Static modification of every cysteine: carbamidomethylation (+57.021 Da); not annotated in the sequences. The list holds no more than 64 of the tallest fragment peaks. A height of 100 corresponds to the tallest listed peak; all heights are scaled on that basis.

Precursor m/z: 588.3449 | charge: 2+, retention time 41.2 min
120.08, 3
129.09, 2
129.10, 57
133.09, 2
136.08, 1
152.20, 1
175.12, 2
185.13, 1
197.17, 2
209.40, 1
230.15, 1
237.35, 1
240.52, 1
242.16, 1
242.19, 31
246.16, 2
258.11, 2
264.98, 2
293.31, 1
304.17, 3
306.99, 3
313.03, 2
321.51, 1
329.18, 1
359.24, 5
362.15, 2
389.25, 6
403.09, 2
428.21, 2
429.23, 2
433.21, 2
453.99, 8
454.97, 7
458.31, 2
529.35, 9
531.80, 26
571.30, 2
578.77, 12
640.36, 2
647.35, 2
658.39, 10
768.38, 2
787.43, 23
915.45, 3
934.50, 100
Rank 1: IKFEEAVIAR, probability 0.99
Molecular formula: C54H90N14O15
Calculated mass: 1174.6710 Da
Precursor error: +3.6 ppm
Explained intensity: 63%
Backbone bonds with an ion: 9 of 9
Protein's organism: Homo sapiens
Precursor neutral mass: 1174.675 Da
Order taken from the database: none
Assignments: 175.12: y1, 246.16: y2, 359.24: y3, 458.31: y4, 529.35: y5, 658.39: y6, 787.43: y7, 934.50: y8, 531.80: y9 2+, 242.19: b2, 389.25: b3, 647.35: b5, 185.13: internal IA, 120.08: imm(F)

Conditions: This sample is of Homo sapiens origin. Dissociation method: HCD.